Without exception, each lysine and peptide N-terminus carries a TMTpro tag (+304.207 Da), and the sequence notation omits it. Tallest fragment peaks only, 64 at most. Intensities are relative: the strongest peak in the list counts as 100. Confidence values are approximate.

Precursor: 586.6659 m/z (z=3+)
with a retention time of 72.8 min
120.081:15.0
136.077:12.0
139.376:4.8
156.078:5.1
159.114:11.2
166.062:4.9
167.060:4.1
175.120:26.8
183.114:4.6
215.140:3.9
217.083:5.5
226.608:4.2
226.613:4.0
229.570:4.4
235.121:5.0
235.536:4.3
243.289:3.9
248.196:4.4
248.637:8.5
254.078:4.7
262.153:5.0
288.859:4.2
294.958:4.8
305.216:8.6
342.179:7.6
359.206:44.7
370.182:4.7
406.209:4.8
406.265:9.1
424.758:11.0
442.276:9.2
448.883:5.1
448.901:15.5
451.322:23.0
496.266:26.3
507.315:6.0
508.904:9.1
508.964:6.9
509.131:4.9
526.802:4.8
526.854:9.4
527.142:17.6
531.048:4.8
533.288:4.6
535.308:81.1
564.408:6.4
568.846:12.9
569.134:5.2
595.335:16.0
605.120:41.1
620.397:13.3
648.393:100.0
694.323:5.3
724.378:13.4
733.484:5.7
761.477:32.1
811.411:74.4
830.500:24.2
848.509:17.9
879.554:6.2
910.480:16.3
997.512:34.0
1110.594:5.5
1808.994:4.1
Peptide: TELISVSEVHPSR
Assignment confidence: very strong, 99%
Mods: only the fixed ones; Chemical formula: C70[13C]7H129N19[15N]2O25; Monoisotopic mass: 1756.9644 Da; Matched intensity: 65%; Bonds covered: 12 of 12; Protein match: Signal transducer and activator of transcription 1 (Stat1, P42225)
Fragment assignments:
175.120: y1
217.083: int. SE
235.121: int. HP
248.637: y4²⁺
262.153: y2
305.216: whole tag
342.179: y3-NH3
359.206: y3
406.209: y7²⁺
406.265: b1
496.266: y4
507.315: a2
535.308: b2
595.335: y5
620.397: a3
648.393: b3
724.378: y6
733.484: a4
761.477: b4
811.411: y7
830.500: b5-H2O
848.509: b5
910.480: y8
997.512: y9
1110.594: y10

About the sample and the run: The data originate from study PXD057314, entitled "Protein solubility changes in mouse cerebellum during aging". Sample from Mus musculus. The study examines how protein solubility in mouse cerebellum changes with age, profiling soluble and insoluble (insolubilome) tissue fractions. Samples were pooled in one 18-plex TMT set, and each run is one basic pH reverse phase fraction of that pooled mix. The sample: run type: fraction series; material: cerebellum; fraction: 64. Proteolysis: trypsin. Instrument: Orbitrap Exploris 480 (fragmentation by HCD).